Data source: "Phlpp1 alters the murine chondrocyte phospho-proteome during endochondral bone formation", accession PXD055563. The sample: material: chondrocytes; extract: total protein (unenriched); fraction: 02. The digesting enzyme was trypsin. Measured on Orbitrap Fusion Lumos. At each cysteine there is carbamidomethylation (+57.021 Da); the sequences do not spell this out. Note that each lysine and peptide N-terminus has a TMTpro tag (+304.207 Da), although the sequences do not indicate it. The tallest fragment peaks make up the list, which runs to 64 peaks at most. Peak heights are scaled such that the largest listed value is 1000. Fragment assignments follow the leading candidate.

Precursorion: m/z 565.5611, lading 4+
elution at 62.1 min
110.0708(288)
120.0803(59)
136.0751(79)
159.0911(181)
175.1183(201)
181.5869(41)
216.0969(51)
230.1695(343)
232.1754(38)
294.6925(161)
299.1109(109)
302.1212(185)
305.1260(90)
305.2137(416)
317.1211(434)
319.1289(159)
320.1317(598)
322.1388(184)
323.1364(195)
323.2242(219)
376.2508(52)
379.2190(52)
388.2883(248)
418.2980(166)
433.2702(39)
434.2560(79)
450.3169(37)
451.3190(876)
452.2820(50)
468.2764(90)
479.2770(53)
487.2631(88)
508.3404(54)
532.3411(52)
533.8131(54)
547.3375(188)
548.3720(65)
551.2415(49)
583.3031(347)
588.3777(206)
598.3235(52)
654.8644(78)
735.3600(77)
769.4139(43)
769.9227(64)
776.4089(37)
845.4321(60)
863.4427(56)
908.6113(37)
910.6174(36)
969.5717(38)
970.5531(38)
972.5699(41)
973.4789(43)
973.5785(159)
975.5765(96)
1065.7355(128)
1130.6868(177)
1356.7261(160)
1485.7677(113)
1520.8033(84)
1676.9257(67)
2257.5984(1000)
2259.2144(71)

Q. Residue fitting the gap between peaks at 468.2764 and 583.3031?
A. Gap: 115.0267 | Match: aspartate (D) | Residue mass: 115.0269

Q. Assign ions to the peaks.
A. [(451.3190, "y1"), (588.3777, "y2"), (294.6925, "y2++"), (1676.9257, "y8"), (468.2764, "b1"), (583.3031, "b2"), (1356.7261, "b6"), (1485.7677, "b7"), (379.2190, "y3-NH3++"), (2259.2144, "parent"), (110.0708, "imm H"), (136.0751, "imm Y"), (159.0911, "imm W"), (305.2137, "intact tag")]

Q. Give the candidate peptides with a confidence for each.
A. YDPEKDEWHK (99%)
Probably mixed in: ELNDSVALSSSDR, charge 3, m/z 566.29; its peaks: y1 175.1183, b2 547.3375, y5 551.2415, y7 735.3600, b4 776.4089, b5 863.4427